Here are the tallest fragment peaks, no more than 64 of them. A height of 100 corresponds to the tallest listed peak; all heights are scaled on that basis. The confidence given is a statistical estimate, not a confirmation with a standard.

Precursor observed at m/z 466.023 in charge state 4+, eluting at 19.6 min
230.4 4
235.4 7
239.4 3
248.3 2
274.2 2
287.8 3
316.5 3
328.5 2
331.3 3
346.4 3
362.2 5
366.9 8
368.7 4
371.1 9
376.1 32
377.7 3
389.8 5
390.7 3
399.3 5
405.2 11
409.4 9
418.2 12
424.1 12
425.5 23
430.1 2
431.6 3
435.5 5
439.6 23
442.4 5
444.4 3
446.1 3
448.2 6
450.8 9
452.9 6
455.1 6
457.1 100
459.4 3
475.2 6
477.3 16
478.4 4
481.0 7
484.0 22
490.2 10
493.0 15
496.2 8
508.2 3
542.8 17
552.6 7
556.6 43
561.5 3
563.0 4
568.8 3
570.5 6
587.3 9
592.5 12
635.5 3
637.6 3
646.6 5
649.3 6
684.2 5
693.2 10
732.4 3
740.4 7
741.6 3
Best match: (tmt)-IVQK(ac)HPHTGDTK(tmt) 99%
Modified residues: a TMT 6/10/11-plex tag on the N-terminus, acetylation on K4 and a TMT 6/10/11-plex tag on K12
Backbone bonds with an ion: 8 of 11
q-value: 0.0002
Species: Homo sapiens
Residues whose order the peaks leave open: I1-V2, Q3-K4, P6-H7
Peak labels:
230.4 4 none
235.4 7 none
239.4 3 none
248.3 2 none
274.2 2 none
287.8 3 none
316.5 3 none
328.5 2 none
331.3 3 none
346.4 3 none
362.2 5 none
366.9 8 none
368.7 4 none
371.1 9 b4²⁺ or b7³⁺
376.1 32 y1
377.7 3 none
389.8 5 none
390.7 3 none
399.3 5 none
405.2 11 b8³⁺
409.4 9 none
418.2 12 none
424.1 12 b9³⁺ or b2-H2O
425.5 23 none
430.1 2 none
431.6 3 none
435.5 5 none
439.6 23 b5²⁺
442.4 5 b2
444.4 3 none
446.1 3 none
448.2 6 none
450.8 9 none
452.9 6 none
455.1 6 none
457.1 100 none
459.4 3 none
475.2 6 none
477.3 16 y2
478.4 4 y2 13C
481.0 7 none
484.0 22 none
490.2 10 none
493.0 15 y7²⁺
496.2 8 b11³⁺
508.2 3 none
542.8 17 none
552.6 7 none
556.6 43 b7²⁺
561.5 3 none
563.0 4 none
568.8 3 none
570.5 6 none
587.3 9 none
592.5 12 y3
635.5 3 none
637.6 3 none
646.6 5 none
649.3 6 y4
684.2 5 none
693.2 10 b10²⁺
732.4 3 none
740.4 7 b4
741.6 3 none

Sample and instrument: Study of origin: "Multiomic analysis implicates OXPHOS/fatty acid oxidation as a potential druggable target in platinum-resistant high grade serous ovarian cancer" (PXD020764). Organism(s): Homo sapiens. Paired high grade serous ovarian cancer cell lines taken from three patients before and after acquiring platinum resistance were treated with carboplatin (8 and 24 hours) or vehicle, in biological triplicate, and profiled by multiomics to find pathways linked to resistance. These runs are the acetylome of the cell lines, multiplexed as six TMT-10plex groups, each with a pooled bridge channel. Proteins were digested with trypsin. Precursors were fragmented using CID; instrument: Orbitrap Fusion. Low-resolution MS/MS; allow 0.5 m/z on fragment masses.